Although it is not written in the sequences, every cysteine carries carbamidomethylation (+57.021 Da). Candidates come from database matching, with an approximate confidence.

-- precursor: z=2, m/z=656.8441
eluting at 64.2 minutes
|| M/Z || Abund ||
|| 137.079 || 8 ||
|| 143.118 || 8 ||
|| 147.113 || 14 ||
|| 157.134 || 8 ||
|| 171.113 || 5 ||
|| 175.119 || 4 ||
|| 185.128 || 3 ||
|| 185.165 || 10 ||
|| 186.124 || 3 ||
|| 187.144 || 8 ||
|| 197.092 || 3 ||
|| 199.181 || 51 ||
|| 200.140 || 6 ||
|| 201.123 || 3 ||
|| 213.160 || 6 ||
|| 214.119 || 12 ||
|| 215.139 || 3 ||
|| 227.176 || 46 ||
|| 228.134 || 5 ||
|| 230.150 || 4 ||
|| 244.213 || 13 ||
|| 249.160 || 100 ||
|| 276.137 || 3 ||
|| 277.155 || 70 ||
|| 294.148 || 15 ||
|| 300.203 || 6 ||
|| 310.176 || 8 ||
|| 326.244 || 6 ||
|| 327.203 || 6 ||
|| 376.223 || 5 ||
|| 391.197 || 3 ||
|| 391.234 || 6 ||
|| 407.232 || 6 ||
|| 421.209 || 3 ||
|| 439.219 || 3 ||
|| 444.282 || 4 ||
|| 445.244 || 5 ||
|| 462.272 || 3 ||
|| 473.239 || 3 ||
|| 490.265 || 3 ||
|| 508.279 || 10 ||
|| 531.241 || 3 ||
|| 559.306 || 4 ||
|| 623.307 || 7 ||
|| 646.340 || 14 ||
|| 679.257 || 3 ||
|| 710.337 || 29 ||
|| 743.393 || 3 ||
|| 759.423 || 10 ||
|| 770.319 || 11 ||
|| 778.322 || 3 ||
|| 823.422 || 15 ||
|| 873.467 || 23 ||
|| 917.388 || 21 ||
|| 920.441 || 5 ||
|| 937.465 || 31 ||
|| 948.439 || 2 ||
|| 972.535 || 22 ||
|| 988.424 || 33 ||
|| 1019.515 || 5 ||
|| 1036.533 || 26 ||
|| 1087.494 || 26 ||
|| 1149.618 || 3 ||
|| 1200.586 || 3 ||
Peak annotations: 147.113: y1 +K, 294.148: y2 +M[Oxidation], 407.232: y3 +L, 508.279: y4 +T, 623.307: y5 +D, 710.337: y6 +S, 823.422: y7 +L, 937.465: y8 +N, 1036.533: y9 +V, 1149.618: y10 +L, 277.155: b2 +YL, 376.223: b3 +V, 490.265: b4 +N, 230.150: y2-CH4SO, 276.137: y2-H2O, 444.282: y4-CH4SO, 559.306: y5-CH4SO, 646.340: y6-CH4SO, 759.423: y7-CH4SO, 873.467: y8-CH4SO, 920.441: y8-NH3, 972.535: y9-CH4SO, 1019.515: y9-NH3, 473.239: b4-NH3, 249.160: a2, 462.272: a4, 185.165: LV-CO internal, 186.124: VN-CO internal, 187.144: TL-CO internal, 200.140: NL-CO internal, 201.123: LS internal, 213.160: LV internal, 214.119: VN internal, 215.139: TL internal, 228.134: NL internal, 327.203: LVN internal
Possible identities:
* YLVNLSDTLM[Oxidation]K (99%)
Share of listed intensity explained: 62% | Cleavages seen: 10 of 10 | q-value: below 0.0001 | From protein: Ral GTPase-activating protein subunit alpha/beta N-terminal domain-containing protein (EHI_140360, C4M484) | Residues: 562-572 | Organism: Entamoeba histolytica | Order taken from the database: none

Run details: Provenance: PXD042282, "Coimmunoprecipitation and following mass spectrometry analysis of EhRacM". The sample originates from Entamoeba histolytica HM-1:IMSS. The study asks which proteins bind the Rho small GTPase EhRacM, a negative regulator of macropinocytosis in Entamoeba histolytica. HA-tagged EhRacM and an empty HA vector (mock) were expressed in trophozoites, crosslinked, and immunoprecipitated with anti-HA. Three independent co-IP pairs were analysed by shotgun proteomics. Experimental condition: strain: HM-1:IMSS; material: trophozoites; genotype: HA-EhRacM overexpression; treatment: DSP crosslinking; medium: BIS medium; extract: anti-HA co-immunoprecipitation eluate. Protease used: trypsin. Data acquired on Orbitrap Fusion Lumos.